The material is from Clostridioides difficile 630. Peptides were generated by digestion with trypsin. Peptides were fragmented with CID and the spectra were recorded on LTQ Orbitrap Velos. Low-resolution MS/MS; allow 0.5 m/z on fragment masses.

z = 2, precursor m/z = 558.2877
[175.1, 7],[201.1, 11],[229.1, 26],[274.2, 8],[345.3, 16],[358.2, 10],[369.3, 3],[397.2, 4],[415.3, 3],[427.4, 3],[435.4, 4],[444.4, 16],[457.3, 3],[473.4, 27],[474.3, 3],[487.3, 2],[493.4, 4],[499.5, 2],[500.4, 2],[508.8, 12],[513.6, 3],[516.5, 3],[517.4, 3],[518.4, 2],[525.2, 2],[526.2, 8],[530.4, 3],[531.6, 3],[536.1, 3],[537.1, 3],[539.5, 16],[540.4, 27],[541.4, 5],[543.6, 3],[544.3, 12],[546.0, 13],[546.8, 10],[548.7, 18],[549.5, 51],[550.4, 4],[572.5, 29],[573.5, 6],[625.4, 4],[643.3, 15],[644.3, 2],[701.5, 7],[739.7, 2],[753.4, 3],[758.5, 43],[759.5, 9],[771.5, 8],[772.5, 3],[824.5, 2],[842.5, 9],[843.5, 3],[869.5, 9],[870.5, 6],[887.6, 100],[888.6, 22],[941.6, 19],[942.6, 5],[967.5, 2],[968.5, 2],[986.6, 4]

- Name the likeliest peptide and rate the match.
  VEEGEVQAVR
How sure: confident

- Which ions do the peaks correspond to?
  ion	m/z
y_1	175.1
a_2	201.1
b_2	229.1
y_2	274.2
y_3	345.3
b_3	358.2
b_4-H2O	397.2
b_4	415.3
y_8(2+)	444.4
y_4	473.4
y_4 13C	474.3
y_9(2+)	508.8
b_5-H2O	526.2
b_5	544.3
precursor-H2O(2+)	549.5
y_5	572.5
y_5 13C	573.5
b_6-H2O	625.4
b_6	643.3
b_6 13C	644.3
y_6	701.5
b_7-H2O	753.4
y_7	758.5
y_7 13C	759.5
b_7	771.5
b_7 13C	772.5
b_8-H2O	824.5
b_8	842.5
b_8 13C	843.5
y_8-H2O	869.5
y_8	887.6
y_8 13C	888.6
b_9	941.6
b_9 13C	942.6

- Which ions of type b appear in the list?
  b2, b3, b4, b5, b6, b7, b8 and b9.